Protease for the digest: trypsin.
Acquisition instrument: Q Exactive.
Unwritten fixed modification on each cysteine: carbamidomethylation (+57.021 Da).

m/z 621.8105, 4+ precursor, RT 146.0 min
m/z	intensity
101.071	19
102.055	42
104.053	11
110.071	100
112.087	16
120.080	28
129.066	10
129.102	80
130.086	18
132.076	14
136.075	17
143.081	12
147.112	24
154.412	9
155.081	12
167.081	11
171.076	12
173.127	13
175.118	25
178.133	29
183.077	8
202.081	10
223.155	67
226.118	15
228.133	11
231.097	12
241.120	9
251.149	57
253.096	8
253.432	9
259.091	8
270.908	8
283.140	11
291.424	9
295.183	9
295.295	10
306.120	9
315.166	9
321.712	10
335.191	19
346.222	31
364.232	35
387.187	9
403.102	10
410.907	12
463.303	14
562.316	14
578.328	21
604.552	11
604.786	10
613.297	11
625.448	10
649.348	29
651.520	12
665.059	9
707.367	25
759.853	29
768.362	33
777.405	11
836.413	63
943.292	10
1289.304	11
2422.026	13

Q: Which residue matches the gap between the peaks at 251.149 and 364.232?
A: The observed gap, 113.083, agrees with the residue mass of leucine or isoleucine (L/I), 113.084.

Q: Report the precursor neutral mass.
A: Evaluating 4 × (m/z − 1.00728) gives 2483.213 Da.

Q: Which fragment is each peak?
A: imm Q 101.071, imm E 102.055, imm H 110.071, y1-H2O 129.102, y1-NH3 130.086, y1 147.112, internal NS 202.081, a2 223.155, internal LN 228.133, internal EE-CO 231.097, b2 251.149, internal EE 259.091, internal SLN 315.166, y3 335.191, b3-H2O 346.222, b3 364.232, b4 463.303, y5 562.316, b5 578.328, y6 649.348, b6 707.367, y14-NH3++ 759.853, y14++ 768.362, y7 777.405, b7 836.413

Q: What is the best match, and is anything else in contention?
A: HIIVDEEIGDKSEQNQSLNSTK
Estimated confidence: high, 99%

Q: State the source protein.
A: BMA-EIF-3.J (Bma-eif-3.J, A0A0H5SIV7), residues 21 to 42.

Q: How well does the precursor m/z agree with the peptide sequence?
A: Calculation gives m/z 621.8108, hence an error of -0.4 ppm.

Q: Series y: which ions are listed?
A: y1, y3, y5, y6, y7 and y14.